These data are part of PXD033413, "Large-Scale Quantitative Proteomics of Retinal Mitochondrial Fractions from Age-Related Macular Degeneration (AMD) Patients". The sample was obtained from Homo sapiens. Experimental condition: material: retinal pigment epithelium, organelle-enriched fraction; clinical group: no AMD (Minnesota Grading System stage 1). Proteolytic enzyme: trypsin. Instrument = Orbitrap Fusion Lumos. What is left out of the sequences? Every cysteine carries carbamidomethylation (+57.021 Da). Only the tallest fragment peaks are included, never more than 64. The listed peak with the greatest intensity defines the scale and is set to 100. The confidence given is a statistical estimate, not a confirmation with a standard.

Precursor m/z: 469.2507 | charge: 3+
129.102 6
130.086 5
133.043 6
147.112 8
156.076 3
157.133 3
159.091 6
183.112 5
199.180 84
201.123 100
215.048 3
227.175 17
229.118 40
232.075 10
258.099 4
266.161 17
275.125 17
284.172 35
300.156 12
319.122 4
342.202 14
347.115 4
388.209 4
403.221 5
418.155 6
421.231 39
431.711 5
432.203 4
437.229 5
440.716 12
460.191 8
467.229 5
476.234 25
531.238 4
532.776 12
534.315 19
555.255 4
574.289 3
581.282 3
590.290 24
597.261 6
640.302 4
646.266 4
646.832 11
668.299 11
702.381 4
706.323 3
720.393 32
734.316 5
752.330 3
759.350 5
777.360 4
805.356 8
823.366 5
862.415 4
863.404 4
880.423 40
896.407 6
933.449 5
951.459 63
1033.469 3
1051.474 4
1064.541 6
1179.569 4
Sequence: LLDIACWIHHK (confident)
Modified residues: only the fixed ones; Error: -2.4 ppm; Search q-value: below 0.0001; Precursor neutral mass: 1404.730 Da; Residues whose order the peaks leave open: none
Marked peaks: 201.12 -> internal LD-CO, 199.18 -> a2, 951.46 -> y7, 880.42 -> y6, 229.12 -> internal LD, 421.23 -> y3, 284.17 -> y2, 720.39 -> y5, 476.23 -> y7^2+, 590.29 -> y9^2+, 534.32 -> y4, 266.16 -> y2-H2O, 227.18 -> b2, 275.13 -> internal HH, 342.20 -> b3, 300.16 -> internal DIA, 532.78 -> y8^2+, 440.72 -> y6^2+, 646.83 -> y10^2+, 232.08 -> internal AC, 147.11 -> y1, 597.26 -> internal CWIH, 418.16 -> internal ACW, 159.09 -> immonium W, 1064.54 -> y8, 129.10 -> y1-H2O, 133.04 -> immonium C(cam), 403.22 -> y3-H2O, 437.23 -> internal WIH, 130.09 -> y1-NH3, 1179.57 -> y9, 347.12 -> internal CW, 432.20 -> y6-NH3^2+, 863.40 -> y6-NH3, 388.21 -> internal IHH, 319.12 -> internal CW-CO, 531.24 -> internal IACW, 574.29 -> internal WIHH, 581.28 -> y9-H2O^2+